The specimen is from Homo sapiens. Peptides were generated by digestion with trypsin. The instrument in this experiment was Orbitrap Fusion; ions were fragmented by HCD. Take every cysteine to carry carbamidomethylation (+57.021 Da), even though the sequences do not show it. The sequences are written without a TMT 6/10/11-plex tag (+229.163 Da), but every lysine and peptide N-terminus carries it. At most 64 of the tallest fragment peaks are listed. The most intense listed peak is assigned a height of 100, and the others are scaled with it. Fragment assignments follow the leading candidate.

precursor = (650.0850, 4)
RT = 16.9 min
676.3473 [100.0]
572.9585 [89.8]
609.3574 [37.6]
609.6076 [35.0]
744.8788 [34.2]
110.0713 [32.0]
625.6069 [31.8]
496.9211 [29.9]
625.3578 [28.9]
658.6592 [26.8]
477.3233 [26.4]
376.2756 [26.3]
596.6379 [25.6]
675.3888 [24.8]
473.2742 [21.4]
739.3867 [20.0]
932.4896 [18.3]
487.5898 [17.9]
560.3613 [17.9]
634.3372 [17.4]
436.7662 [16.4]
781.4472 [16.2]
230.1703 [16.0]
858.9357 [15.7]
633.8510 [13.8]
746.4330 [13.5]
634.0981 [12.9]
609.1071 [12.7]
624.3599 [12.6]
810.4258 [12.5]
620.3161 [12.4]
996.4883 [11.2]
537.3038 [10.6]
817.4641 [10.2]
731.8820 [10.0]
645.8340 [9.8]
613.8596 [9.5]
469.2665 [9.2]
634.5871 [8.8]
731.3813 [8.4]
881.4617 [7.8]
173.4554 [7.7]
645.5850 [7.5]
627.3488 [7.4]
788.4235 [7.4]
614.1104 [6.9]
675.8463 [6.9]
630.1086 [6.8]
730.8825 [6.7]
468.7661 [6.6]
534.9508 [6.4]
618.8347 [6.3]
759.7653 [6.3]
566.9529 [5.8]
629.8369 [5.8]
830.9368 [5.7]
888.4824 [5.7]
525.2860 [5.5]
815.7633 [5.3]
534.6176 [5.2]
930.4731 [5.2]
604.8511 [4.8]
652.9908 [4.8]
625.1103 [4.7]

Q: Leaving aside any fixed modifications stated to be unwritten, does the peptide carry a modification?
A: Yes, the peptide has oxidation on M14.

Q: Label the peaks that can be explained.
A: 376.2756 -> y1 | 477.3233 -> y2 | 624.3599 -> y3 | 739.3867 -> y4 | 810.4258 -> y5 | 881.4617 -> y6 | 996.4883 -> y7 | 473.2742 -> b4++ | 537.3038 -> b5++ | 618.8347 -> b6++ | 676.3473 -> b7++ | 744.8788 -> b8++ | 496.9211 -> b8+++ | 534.6176 -> b9+++ | 858.9357 -> b10++ | 572.9585 -> b10+++ | 596.6379 -> b11+++ | 620.3161 -> b12+++ | 658.6592 -> b13+++ | 560.3613 -> y3-CH4SO | 675.3888 -> y4-CH4SO | 817.4641 -> y6-CH4SO | 932.4896 -> y7-CH4SO | 645.5850 -> precursor-H2O++++ | 645.8340 -> precursor-NH3++++ | 110.0713 -> immonium H | 230.1703 -> whole tag | 534.9508 -> b9+++ iso1

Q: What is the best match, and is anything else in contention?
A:
* NKEDQYDHLDAADM(+15.99)TK | almost certain

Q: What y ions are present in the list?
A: y1, y2, y3, y4, y5, y6 and y7.

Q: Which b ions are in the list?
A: b4, b5, b6, b7, b8, b9, b10, b11, b12 and b13.

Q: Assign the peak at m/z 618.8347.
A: The signal at m/z 618.8347 corresponds to b6++, namely the first 6 residues (NKEDQY), charge 2+.

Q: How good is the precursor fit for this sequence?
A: With a calculated m/z of 650.0835, the error comes to +2.4 ppm.